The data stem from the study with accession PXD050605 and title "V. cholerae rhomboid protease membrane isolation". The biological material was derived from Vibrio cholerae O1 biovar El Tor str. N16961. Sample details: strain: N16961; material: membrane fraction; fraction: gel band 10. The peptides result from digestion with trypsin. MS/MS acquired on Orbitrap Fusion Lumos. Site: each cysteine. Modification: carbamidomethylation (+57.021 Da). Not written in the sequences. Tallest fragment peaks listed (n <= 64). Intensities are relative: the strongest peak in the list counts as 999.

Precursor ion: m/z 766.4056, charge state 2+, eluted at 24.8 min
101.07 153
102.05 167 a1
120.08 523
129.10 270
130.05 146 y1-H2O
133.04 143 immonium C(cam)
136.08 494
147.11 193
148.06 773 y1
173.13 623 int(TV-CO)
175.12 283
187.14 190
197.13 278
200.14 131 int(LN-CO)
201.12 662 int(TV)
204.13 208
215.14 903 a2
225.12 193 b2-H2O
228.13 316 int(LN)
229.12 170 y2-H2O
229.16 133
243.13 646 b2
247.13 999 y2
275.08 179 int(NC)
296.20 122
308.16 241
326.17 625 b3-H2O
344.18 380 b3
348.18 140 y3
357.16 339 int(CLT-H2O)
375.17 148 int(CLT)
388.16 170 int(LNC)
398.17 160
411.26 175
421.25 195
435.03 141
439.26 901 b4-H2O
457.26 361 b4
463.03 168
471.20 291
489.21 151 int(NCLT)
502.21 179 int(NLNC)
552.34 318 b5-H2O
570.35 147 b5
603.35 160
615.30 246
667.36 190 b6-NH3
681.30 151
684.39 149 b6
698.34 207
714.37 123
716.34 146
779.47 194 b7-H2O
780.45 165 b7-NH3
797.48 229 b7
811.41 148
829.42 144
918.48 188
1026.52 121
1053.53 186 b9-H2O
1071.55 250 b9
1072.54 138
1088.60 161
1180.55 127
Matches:
* ELTLLNLNCLTVE: 0.99
Molecular formula: C66H114N16O23S
Mass error: +0.2 ppm
Share of listed intensity explained: 64%
Bond coverage: 10 of 12
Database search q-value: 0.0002
Protein match: Uncharacterized protein (VC_1492, Q9KRZ1)
Position in protein: 1601-1613
Species: Vibrio cholerae
Observed mass: 1530.797 Da